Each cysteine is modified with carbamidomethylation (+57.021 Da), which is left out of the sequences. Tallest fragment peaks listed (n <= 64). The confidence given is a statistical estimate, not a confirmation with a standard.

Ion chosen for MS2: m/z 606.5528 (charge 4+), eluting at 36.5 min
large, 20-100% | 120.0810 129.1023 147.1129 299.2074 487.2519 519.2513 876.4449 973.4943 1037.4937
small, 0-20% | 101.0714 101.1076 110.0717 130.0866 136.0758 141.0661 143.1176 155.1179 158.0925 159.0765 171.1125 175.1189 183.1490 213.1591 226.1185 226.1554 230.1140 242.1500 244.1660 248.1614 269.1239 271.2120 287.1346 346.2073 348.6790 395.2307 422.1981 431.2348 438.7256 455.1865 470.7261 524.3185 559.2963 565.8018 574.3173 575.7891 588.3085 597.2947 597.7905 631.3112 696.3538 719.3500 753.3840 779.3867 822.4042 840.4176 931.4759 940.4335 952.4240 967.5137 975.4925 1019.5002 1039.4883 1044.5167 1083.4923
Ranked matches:
1. KVAPQNDSFGTQLPPM[+15.9949]HQQQR | confident, 99%
PTMs: oxidation on M16
Chemical formula: C103H163N33O33S
Calculated mass: 2422.1812 Da
Mass error: +0.4 ppm
Bonds covered: 13 of 20
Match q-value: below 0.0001
Protein: Isoform 2 of Far upstream element-binding protein 1 (FUBP1, Q96AE4-2)
Position in protein: 77-97
Protein's organism: Homo sapiens
Residues whose order the peaks leave open: K1-A3, P4-Q5, N6-D7, F9-G10, T11-Q12
Assignments: y1 at 175.1189, y3 at 431.2348, y4 at 559.2963, y5 at 696.3538, y5²⁺ at 348.6790, y6²⁺ at 422.1981, y7 at 940.4335, y7²⁺ at 470.7261, y8 at 1037.4937, y8²⁺ at 519.2513, y9²⁺ at 575.7891, b3 at 299.2074, b5 at 524.3185, b7 at 753.3840, b8 at 840.4176, b10 at 1044.5167, y1-NH3 at 158.0925, y6-CH4SO at 779.3867, y7-CH4SO at 876.4449, y7-CH4SO²⁺ at 438.7256, y8-CH4SO at 973.4943, y8-CH4SO²⁺ at 487.2519, y10-NH3²⁺ at 631.3112, b8-H2O at 822.4042, a1 at 101.1076, a3 at 271.2120, int GT-H2O at 141.0661, int VA-CO at 143.1176, int GT at 159.0765, int VA at 171.1125, int PQ at 226.1185, int TQ at 230.1140, int QL at 242.1500, int GTQ-H2O at 269.1239, int GTQ at 287.1346, int PQND at 455.1865, immonium Q at 101.0714, immonium H at 110.0717, immonium F at 120.0810

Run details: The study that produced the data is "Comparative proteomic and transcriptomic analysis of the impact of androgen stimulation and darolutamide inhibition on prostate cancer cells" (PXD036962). The analysed material came from Homo sapiens. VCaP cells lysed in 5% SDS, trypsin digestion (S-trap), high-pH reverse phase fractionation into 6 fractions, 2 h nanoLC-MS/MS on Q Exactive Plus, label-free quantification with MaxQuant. Recorded for this sample: strain: VCaP; material: prostate cancer cell line. Digestion enzyme: trypsin. MS instrument: Q Exactive Plus | fragmentation: HCD.